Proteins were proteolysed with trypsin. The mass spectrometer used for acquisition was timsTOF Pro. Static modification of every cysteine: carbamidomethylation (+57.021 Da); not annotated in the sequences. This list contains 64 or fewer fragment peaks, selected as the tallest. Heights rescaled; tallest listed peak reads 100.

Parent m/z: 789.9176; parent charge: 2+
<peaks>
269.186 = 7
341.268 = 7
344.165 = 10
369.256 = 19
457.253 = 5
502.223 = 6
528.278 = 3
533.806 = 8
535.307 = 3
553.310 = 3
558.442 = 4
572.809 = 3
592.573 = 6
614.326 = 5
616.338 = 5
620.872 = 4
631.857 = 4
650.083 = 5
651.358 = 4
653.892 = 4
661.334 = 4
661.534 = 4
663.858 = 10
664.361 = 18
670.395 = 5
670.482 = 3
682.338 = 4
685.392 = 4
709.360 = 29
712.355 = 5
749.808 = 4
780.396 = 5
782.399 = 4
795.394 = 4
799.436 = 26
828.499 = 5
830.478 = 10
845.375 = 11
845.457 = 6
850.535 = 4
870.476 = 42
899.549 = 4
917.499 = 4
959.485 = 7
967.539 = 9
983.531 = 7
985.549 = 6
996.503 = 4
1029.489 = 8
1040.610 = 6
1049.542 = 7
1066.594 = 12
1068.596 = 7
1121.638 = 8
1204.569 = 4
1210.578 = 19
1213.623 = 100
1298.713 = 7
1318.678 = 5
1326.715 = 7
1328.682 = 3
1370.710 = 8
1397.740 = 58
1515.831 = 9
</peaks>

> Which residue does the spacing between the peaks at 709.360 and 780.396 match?
The match is alanine (A): gap 71.036, residue mass 71.037.

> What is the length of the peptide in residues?
14 residues.

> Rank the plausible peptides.
RLVPGFEAPVM[+15.9949]LAY, probability 0.99

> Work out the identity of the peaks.
a(3)	341.27
b(3)	369.26
PGFEA internal	502.22
PVM[+15.9949]LA internal	528.28
b(10) 2+	533.81
b(12) 2+	663.86
b(6)	670.40
y(6)	709.36
y(7)	780.40
b(7)-NH3	782.40
b(7)	799.44
b(8)	870.48
b(9)	967.54
b(10)	1066.59
y(11)	1210.58
b(11)	1213.62
a(12)	1298.71
b(12)	1326.72
b(13)	1397.74

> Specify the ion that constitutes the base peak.
m/z 1213.623 is assigned as b(11), that is, the first 11 residues (RLVPGFEAPVM), charge 1+.

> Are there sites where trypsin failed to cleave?
Total missed: 1 (after R1).

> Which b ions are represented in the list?
b3, b6, b7, b8, b9, b10, b11, b12 and b13.